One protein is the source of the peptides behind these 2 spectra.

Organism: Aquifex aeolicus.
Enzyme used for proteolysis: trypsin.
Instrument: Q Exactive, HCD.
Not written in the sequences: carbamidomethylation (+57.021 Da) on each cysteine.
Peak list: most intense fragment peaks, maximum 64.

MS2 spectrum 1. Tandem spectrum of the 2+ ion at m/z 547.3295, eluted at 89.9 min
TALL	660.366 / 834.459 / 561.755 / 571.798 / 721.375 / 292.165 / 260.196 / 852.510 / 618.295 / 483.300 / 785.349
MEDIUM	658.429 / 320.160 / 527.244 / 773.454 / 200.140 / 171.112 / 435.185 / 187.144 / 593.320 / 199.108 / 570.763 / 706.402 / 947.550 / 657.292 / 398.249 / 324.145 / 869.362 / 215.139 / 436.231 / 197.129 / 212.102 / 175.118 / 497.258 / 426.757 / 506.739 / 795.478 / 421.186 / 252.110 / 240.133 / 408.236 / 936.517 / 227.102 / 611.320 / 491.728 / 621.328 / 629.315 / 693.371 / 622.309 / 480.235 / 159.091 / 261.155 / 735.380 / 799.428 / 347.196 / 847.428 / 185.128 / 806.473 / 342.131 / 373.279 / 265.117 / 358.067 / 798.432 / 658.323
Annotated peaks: 159.091 is imm. W, 260.196 is y2, 373.279 is y3, 398.249 is y6++, 408.236 is a5, 426.757 is y7++, 436.231 is b5, 480.235 is internal-GHWV, 483.300 is y8++, 622.309 is b6, 658.429 is y5, 721.375 is b7, 795.478 is y6, 834.459 is b8, 852.510 is y7, 947.550 is b9
Likeliest peptide: GALGHWVIIK
Match confidence: 99%

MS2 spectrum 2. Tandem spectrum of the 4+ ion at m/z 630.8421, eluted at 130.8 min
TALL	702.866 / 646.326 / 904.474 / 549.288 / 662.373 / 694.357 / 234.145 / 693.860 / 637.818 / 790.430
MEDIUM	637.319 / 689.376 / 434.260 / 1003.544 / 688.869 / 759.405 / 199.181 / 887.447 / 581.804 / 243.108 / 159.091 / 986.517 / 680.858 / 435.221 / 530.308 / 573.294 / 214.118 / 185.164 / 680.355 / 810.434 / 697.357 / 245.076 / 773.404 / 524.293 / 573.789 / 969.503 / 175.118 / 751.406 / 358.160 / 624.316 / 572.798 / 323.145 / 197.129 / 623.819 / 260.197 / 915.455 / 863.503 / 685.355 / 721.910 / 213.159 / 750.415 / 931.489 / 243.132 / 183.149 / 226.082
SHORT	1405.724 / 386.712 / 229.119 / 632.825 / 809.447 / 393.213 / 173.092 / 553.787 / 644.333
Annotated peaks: 159.091 is imm. W, 185.164 is internal-IV-CO, 213.159 is internal-IV, 214.118 is internal-VN, 229.119 is internal-ID, 234.145 is y2, 243.108 is internal-NQ, 243.132 is internal-EL, 245.076 is internal-DE, 323.145 is b3, 358.160 is internal-DEL, 386.712 is y7-H2O++, 434.260 is y4, 524.293 is b9++, 549.288 is y5, 572.798 is b10-H2O++, 573.294 is b10-NH3++, 581.804 is b10++, 637.319 is b11-H2O++, 637.818 is b11-NH3++, 646.326 is b11++, 662.373 is y6, 693.860 is b12-H2O++, 694.357 is b12-NH3++, 702.866 is b12++, 759.405 is b13++, 773.404 is y7-NH3, 790.430 is y7, 887.447 is y8-NH3, 904.474 is y8, 1003.544 is y9
Likeliest peptide: QGHIKPTWVDELIVNQIDTVSK
Match confidence: 99%

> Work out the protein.
Hydrogenase large subunit (mbhL1, O66895).

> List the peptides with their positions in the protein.
QGHIKPTWVDELIVNQIDTVSK (445-466), GALGHWVIIK (541-550).

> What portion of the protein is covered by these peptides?
Residue count: 32 covered of 633 total (5%).